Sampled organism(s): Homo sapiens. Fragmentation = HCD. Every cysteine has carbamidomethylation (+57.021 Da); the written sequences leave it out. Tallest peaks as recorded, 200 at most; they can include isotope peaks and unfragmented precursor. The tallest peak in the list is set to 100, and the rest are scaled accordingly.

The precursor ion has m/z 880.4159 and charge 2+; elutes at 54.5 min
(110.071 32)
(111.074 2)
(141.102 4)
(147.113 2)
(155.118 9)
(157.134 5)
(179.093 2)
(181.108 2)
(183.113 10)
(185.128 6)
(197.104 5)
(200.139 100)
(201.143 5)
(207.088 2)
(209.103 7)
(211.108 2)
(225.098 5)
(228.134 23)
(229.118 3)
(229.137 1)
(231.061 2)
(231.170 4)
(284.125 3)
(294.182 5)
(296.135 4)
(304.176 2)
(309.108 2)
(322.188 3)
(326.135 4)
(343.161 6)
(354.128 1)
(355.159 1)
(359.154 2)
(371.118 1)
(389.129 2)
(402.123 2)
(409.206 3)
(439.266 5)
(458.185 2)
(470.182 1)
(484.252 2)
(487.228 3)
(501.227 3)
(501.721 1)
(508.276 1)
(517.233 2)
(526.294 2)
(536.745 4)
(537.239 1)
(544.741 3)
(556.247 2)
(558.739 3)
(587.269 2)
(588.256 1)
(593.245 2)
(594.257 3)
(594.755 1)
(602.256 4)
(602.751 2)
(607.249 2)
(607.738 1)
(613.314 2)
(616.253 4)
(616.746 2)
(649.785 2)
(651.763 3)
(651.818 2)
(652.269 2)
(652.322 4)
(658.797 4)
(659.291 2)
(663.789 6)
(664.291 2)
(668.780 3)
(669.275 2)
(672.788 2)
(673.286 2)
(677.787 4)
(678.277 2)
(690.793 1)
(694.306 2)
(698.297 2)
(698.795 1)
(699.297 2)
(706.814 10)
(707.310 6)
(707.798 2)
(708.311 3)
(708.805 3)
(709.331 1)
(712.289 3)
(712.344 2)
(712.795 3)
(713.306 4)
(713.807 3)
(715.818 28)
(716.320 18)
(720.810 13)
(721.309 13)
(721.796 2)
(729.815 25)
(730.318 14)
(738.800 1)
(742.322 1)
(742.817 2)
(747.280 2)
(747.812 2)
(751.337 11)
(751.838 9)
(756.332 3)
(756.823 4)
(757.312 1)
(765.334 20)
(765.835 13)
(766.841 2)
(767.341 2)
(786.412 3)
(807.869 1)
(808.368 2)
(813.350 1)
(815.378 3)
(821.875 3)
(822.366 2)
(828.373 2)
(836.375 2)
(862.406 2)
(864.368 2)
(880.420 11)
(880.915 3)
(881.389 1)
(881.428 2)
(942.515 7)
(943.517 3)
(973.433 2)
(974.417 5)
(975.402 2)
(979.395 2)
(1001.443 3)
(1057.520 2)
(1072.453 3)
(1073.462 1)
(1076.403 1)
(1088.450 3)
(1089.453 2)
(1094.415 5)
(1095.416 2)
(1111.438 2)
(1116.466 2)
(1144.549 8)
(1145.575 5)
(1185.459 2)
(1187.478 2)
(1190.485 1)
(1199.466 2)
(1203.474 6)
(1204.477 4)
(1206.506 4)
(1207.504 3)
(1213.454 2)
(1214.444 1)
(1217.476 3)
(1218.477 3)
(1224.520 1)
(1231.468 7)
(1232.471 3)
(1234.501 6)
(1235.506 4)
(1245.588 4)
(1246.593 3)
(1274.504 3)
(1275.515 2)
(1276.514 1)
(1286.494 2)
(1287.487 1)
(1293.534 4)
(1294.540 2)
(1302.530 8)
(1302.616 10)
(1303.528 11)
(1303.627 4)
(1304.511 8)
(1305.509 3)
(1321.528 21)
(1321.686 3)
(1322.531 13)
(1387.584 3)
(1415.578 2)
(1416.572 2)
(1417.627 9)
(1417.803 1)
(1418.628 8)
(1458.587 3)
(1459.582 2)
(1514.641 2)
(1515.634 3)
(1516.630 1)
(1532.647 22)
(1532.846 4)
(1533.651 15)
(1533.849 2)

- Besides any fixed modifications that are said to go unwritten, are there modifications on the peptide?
  The answer is no.

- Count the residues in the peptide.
  A total of 16 residues.

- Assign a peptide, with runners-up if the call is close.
  1. NIDDGTSDRPYSHALV - very high, 99%

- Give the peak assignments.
  immonium H: 110.071
immonium H M+1: 111.074
int(AL-CO): 157.134
int(HA-CO): 181.108
int(AL): 185.128
int(SH-CO): 197.104
a2: 200.139
a2 M+1: 201.143
int(SH-H2O): 207.088
int(HA): 209.103
b2-NH3: 211.108
int(SH): 225.098
b2: 228.134
int(ID): 229.118
b2 M+1: 229.137
int(DD): 231.061
y2: 231.170
int(SHA): 296.135
int(HAL): 322.188
b3-NH3: 326.135
b3: 343.161
int(DDGT): 389.129
y4: 439.266
b4: 458.185
y5: 526.294
int(PYSHA): 556.247
b6: 616.253
b13-H2O++: 720.810
b13-H2O++ M+1: 721.309
b13++: 729.815
b13++ M+1: 730.318
b14-H2O++: 756.332
b14-NH3++: 756.823
b14++: 765.334
b14++ M+1: 765.835
y7: 786.412
b15++: 821.875
parent++: 880.420
parent++ M+1: 880.915
y8: 942.515
y8 M+1: 943.517
b9: 974.417

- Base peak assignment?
  That peak, m/z 200.139, is a2: the first 2 residues (NI), charge 1+, minus CO.

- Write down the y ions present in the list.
  y2, y4, y5, y7 and y8.

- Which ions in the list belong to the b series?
  b2, b3, b4, b6, b9, b13, b14 and b15.

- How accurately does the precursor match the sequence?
  Theoretical m/z = 880.4159, thus error = 0.0 ppm.